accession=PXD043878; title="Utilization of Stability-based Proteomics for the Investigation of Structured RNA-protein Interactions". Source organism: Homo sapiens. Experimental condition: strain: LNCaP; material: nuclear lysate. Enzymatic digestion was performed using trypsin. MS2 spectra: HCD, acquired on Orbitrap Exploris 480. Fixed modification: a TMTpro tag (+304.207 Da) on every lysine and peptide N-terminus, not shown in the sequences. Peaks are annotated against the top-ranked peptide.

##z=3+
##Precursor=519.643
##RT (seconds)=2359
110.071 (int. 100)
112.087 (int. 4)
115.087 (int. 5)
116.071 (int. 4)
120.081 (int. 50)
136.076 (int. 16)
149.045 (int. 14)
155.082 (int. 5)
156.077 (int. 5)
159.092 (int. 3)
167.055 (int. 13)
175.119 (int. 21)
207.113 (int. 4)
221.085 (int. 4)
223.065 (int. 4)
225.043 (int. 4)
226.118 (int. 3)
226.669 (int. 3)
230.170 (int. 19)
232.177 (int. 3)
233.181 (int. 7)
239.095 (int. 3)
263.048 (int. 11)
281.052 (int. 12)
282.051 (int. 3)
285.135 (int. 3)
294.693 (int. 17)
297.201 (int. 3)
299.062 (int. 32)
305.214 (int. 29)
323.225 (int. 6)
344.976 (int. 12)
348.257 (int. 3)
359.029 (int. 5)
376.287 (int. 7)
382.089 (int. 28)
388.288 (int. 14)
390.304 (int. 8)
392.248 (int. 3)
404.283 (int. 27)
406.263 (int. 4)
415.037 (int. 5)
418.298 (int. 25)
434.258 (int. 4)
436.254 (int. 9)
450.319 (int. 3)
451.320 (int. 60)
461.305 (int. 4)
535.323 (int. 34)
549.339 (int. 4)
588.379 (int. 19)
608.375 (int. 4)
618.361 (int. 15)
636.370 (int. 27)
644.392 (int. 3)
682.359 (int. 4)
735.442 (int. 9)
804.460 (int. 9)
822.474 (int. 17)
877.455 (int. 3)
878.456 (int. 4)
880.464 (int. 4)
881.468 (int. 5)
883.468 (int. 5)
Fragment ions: 451.32 [y1], 588.38 [y2], 294.69 [y2(2+)], 404.28 [b1], 535.32 [b2], 636.37 [b3], 735.44 [b4], 822.47 [b5], 618.36 [b3-H2O], 804.46 [b5-H2O], 376.29 [a1], 608.38 [a3], 285.14 [int(FH)], 110.07 [Imm-H], 120.08 [Imm-F], 305.21 [tag ion]
Proposed sequence: VMTVSFHK [0.99]
Formula: C59[13C]14H119N13[15N]4O17S; Theoretical neutral mass: 1555.9042 Da; Share of listed intensity explained: 54%; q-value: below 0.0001; Precursor neutral mass: 1555.907 Da